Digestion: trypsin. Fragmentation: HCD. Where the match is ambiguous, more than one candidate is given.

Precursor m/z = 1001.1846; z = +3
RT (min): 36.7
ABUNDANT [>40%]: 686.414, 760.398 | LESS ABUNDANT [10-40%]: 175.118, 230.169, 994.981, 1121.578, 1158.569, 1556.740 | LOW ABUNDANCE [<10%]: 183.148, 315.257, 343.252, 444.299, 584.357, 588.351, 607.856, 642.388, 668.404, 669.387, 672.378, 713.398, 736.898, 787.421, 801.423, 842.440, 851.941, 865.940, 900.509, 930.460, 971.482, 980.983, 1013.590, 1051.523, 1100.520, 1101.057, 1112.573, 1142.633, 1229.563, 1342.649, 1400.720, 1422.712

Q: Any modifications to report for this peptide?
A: Yes, as follows: a TMT 6/10/11-plex tag on the N-terminus and a TMT 6/10/11-plex tag on K8.

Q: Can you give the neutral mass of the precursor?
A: Computed: 3000.532 Da. Method: (m/z − 1.00728) × 3.

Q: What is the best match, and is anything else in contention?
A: (+229.16)-LTGSGDPK(+229.16)EEEEEELVDPLTTVR
Estimated probability: 99%

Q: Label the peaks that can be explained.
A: y1 at 175.118 | tag ion at 230.169 | a1 at 315.257 | b1 at 343.252 | b2 at 444.299 | PK(+229.16)E internal at 584.357 | b4 at 588.351 | b8(2+) at 607.856 | y6-H2O at 668.404 | y6-NH3 at 669.387 | b9(2+) at 672.378 | y6 at 686.414 | PK(+229.16)EE internal at 713.398 | b10(2+) at 736.898 | b6 at 760.398 | b11(2+) at 801.423 | PK(+229.16)EEE internal at 842.440 | b12(2+) at 865.940 | y8 at 900.509 | b13(2+) at 930.460 | PK(+229.16)EEEE internal at 971.482 | b14(2+) at 994.981 | y9 at 1013.590 | b15(2+) at 1051.523 | b16(2+) at 1101.057 | y17-H2O(2+) at 1112.573 | y17(2+) at 1121.578 | y10 at 1142.633 | b17(2+) at 1158.569 | y12 at 1400.720

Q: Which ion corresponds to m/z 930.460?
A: mz=930.460; ion=b13(2+); description=the first 13 residues (LTGSGDPKEEEEE), charge 2+

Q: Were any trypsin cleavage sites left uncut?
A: Count: 1. Location: after K8.